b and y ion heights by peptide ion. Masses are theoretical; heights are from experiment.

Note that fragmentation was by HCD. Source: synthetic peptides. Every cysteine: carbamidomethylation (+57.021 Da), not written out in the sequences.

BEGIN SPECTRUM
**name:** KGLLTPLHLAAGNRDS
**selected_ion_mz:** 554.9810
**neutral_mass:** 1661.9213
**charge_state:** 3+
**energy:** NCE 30
106.0499 | 2 (y1)
186.1237 | 3 (b2)
299.2078 | 4 (b3)
402.2039 | 2 (y8(2+))
412.2918 | 5 (b4)
430.7713 | 99 (b8(2+))
470.7334 | 28 (y9(2+))
487.3133 | 33 (b9(2+))
491.2209 | 3 (y4)
513.3395 | 7 (b5)
522.8318 | 23 (b10(2+))
527.2755 | 2 (y10(2+))
548.2423 | 25 (y5)
558.3504 | 10 (b11(2+))
575.8018 | 26 (y11(2+))
610.3923 | 2 (b6)
619.2794 | 46 (y6)
626.3256 | 21 (y12(2+))
682.8677 | 12 (y13(2+))
690.3165 | 100 (y7)
723.4763 | 51 (b7)
739.4097 | 8 (y14(2+))
767.9205 | 40 (y15(2+))
803.4006 | 48 (y8)
860.5353 | 12 (b8)
940.4595 | 7 (y9)
1053.5436 | 2 (y10)
1150.5963 | 6 (y11)
END SPECTRUM

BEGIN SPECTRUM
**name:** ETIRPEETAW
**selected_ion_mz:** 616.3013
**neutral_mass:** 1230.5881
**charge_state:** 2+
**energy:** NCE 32
205.0972 | 100 (y1)
231.0975 | 4 (b2)
276.1343 | 29 (y2)
428.2140 | 1 (b7(2+))
478.7378 | 5 (b8(2+))
500.2827 | 17 (b4)
597.3355 | 1 (b5)
726.3781 | 12 (b6)
732.3199 | 2 (y6)
855.4207 | 34 (b7)
888.4210 | 6 (y7)
956.4683 | 48 (b8)
1001.5051 | 7 (y8)
1027.5055 | 97 (b9)
1102.5527 | 1 (y9)
END SPECTRUM

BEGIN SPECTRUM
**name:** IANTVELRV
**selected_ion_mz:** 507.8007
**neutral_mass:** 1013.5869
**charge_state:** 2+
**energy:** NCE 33
118.0863 | 2 (y1)
185.1284 | 33 (b2)
274.1874 | 3 (y2)
299.1714 | 7 (b3)
387.2714 | 19 (y3)
400.2191 | 4 (b4)
499.2875 | 4 (b5)
516.3140 | 42 (y4)
615.3824 | 40 (y5)
716.4301 | 35 (y6)
830.4730 | 100 (y7)
901.5101 | 68 (y8)
END SPECTRUM

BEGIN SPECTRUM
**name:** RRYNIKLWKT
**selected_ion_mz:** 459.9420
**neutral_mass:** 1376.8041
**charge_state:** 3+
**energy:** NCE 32
120.0655 | 46 (y1)
248.1605 | 16 (y2)
295.6615 | 4 (b4(2+))
416.2510 | 72 (b6(2+))
472.7931 | 57 (b7(2+))
565.8327 | 100 (b8(2+))
629.8802 | 24 (b9(2+))
703.3998 | 5 (b5)
831.4948 | 7 (b6)
944.5789 | 9 (b7)
END SPECTRUM

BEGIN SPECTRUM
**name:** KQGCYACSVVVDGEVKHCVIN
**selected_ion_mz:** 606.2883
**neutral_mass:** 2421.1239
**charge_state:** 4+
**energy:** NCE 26
133.0608 | 47 (y1)
246.1448 | 13 (y2)
319.1418 | 6 (b5(2+))
354.6603 | 18 (b6(2+))
434.6757 | 5 (b7(2+))
456.9029 | 6 (y12(3+))
474.2129 | 15 (b4)
478.1917 | 4 (b8(2+))
528.2687 | 11 (y9(2+))
572.2799 | 9 (y15(3+))
577.2601 | 4 (b10(2+))
585.7822 | 20 (y10(2+))
635.3165 | 50 (y11(2+))
637.2762 | 25 (b5)
642.3028 | 4 (y5)
684.8506 | 100 (y12(2+))
708.3134 | 34 (b6)
734.3848 | 26 (y13(2+))
770.3978 | 10 (y6)
777.9009 | 47 (y14(2+))
857.9162 | 29 (y15(2+))
868.3440 | 6 (b7)
955.3760 | 11 (b8)
1054.4445 | 5 (b9)
1170.5571 | 6 (y10)
END SPECTRUM

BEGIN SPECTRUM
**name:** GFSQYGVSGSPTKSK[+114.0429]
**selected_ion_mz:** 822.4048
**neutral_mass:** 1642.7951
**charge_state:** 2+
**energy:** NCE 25
205.0972 | 10 (b2)
261.1557 | 12 (y1)
292.1292 | 6 (b3)
348.1878 | 24 (y2)
420.1878 | 8 (b4)
476.2827 | 8 (y3)
583.2511 | 15 (b5)
612.8146 | 6 (y11(2+))
640.2725 | 7 (b6)
674.3832 | 45 (y5)
676.8439 | 9 (y12(2+))
720.3599 | 22 (y13(2+))
739.3409 | 15 (b7)
761.4152 | 14 (y6)
793.8941 | 7 (y14(2+))
818.4366 | 39 (y7)
826.3730 | 8 (b8)
883.3945 | 3 (b9)
905.4687 | 100 (y8)
970.4265 | 11 (b10)
1004.5371 | 17 (y9)
1061.5586 | 78 (y10)
1168.5270 | 2 (b12)
1224.6219 | 46 (y11)
1296.6219 | 7 (b13)
1439.7125 | 2 (y13)
END SPECTRUM

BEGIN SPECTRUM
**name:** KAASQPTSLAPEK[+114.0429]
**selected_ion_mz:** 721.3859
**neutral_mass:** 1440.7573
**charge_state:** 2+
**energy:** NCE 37
200.1394 | 2 (b2)
261.1557 | 51 (y1)
271.1765 | 4 (b3)
358.2085 | 2 (b4)
390.1983 | 9 (y2)
430.2296 | 14 (y7(2+))
486.2671 | 11 (b5)
487.2511 | 100 (y3)
558.2882 | 14 (y4)
583.3198 | 1 (b6)
684.3675 | 2 (b7)
771.3995 | 6 (b8)
884.4836 | 10 (b9)
955.5208 | 19 (b10)
956.5048 | 8 (y8)
1181.6161 | 2 (b12)
END SPECTRUM

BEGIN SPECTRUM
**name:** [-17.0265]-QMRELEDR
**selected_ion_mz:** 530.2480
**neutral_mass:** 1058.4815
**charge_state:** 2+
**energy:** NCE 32
175.1190 | 100 (y1)
243.0798 | 7 (b2)
290.1459 | 74 (y2)
399.1809 | 7 (b3)
409.2118 | 4 (y6(2+))
419.1885 | 19 (y3)
528.2235 | 13 (b4)
532.2725 | 24 (y4)
641.3076 | 15 (b5)
661.3151 | 18 (y5)
770.3502 | 52 (b6)
885.3771 | 66 (b7)
END SPECTRUM

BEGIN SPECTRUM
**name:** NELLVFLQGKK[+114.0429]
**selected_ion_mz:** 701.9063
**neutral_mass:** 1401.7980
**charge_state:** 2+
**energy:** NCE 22
244.0928 | 36 (b2)
261.1557 | 25 (y1)
357.1768 | 73 (b3)
389.2507 | 6 (y2)
446.2722 | 45 (y3)
470.2609 | 71 (b4)
523.8215 | 1 (y8(2+))
569.3293 | 54 (b5)
574.3307 | 35 (y4)
580.3635 | 20 (y9(2+))
644.8848 | 26 (y10(2+))
687.4148 | 42 (y5)
716.3978 | 22 (b6)
829.4818 | 16 (b7)
834.4832 | 100 (y6)
933.5516 | 73 (y7)
957.5404 | 11 (b8)
1014.5618 | 3 (b9)
1046.6357 | 38 (y8)
1142.6569 | 9 (b10)
1159.7197 | 13 (y9)
END SPECTRUM

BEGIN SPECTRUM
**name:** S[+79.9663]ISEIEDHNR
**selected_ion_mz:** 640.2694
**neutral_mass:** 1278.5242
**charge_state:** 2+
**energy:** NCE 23
175.1190 | 4 (y1)
281.0897 | 12 (b2)
289.1619 | 10 (y2)
368.1217 | 5 (b3)
426.2208 | 17 (y3)
456.7121 | 6 (y7(2+))
497.1643 | 8 (b4)
500.2281 | 100 (y8(2+))
541.2477 | 19 (y4)
556.7702 | 24 (y9(2+))
610.2484 | 5 (b5)
670.2903 | 59 (y5)
783.3744 | 43 (y6)
912.4170 | 19 (y7)
999.4490 | 30 (y8)
END SPECTRUM

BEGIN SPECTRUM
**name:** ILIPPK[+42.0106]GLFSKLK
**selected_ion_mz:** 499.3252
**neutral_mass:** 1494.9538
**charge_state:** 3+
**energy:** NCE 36
147.1128 | 12 (y1)
227.1754 | 38 (b2)
260.1969 | 11 (y2)
340.2595 | 1 (b3)
388.2918 | 2 (y3)
475.3239 | 5 (y4)
481.8053 | 3 (y8(2+))
530.3317 | 29 (y9(2+))
578.8581 | 100 (y10(2+))
622.3923 | 6 (y5)
735.4763 | 1 (y6)
792.4978 | 10 (y7)
962.6033 | 6 (y8)
1059.6561 | 22 (y9)
1156.7089 | 7 (y10)
END SPECTRUM